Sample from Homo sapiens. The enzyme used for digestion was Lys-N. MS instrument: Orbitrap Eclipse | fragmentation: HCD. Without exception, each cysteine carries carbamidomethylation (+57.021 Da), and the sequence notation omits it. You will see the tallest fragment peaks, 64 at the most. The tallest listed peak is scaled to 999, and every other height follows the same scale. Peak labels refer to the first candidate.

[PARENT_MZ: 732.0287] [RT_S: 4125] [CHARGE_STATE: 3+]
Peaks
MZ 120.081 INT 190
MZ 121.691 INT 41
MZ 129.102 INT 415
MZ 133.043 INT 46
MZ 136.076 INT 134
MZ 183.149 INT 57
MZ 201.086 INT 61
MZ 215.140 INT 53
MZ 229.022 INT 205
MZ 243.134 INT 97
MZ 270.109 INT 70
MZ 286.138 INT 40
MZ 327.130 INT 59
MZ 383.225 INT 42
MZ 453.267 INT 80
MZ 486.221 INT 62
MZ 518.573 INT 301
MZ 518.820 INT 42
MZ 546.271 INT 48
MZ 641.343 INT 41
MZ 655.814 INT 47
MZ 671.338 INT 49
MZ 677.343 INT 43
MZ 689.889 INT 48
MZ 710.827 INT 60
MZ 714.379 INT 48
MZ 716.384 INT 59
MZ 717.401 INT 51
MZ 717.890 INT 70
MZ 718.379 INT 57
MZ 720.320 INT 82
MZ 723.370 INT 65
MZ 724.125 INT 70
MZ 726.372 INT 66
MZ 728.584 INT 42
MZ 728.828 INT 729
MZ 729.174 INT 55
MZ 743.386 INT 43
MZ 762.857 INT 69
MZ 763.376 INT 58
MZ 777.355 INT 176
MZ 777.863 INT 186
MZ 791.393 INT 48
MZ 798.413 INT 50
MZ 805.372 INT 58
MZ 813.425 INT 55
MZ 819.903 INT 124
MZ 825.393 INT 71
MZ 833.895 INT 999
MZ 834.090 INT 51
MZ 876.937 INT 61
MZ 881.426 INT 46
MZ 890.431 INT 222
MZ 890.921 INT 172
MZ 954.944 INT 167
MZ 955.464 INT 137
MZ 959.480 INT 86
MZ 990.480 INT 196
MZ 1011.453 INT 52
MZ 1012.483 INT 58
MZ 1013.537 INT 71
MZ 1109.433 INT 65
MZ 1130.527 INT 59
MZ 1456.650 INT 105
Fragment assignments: 201.09 -> int EA, 215.14 -> y2, 243.13 -> int LE, 270.11 -> int PGD, 327.13 -> int GPGD, 453.27 -> int PLLE, 720.32 -> b15-NH3(2+), 728.83 -> b15(2+), 777.36 -> b16(2+), 777.86 -> b16(2+) M+1, 833.90 -> b17(2+), 881.43 -> b18-H2O(2+), 890.43 -> b18(2+), 990.48 -> b20(2+), 1130.53 -> b11, 1456.65 -> b15
Candidate: KASEAKEGEEAGPGDPLLEAVP (90%)
Modified residues: none
Formula: C94H152N24O36
Calculated mass: 2193.0801 Da
Share of listed intensity explained: 45%
Backbone bonds with an ion: 6 of 21
From protein: Hsp90 co-chaperone Cdc37 (CDC37, Q16543)
Organism: Homo sapiens